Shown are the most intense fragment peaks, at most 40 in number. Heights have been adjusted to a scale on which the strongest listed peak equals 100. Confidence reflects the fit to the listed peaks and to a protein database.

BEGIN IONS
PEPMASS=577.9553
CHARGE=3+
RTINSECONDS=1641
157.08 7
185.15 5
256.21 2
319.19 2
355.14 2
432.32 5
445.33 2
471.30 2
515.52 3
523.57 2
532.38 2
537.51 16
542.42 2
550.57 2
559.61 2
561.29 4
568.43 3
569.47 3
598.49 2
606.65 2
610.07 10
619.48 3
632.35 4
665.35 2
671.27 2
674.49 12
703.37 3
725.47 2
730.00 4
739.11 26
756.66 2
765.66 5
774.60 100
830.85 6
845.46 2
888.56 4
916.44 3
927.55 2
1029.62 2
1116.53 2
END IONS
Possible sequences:
* ALAEETREEAAEISGR (prob. 99%)
Modifications: none
Chemical formula: C70H118N22O29
Explained intensity: 70%
Precursor neutral mass: 1730.844 Da
Peak labels:
774.60	y14++
739.11	y13++
674.49	y12++
610.07	y11++
830.85	y15++
185.15	b2
432.32	y4
561.29	y5
730.00	y13-H2O++
632.35	y6
703.37	y7
515.52	b9++
319.19	y3
256.21	b3

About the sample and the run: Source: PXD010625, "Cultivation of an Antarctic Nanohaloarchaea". Cleavage enzyme: trypsin. MS instrument: Orbitrap Fusion Lumos. MS2 resolution: low (0.5 m/z tolerance).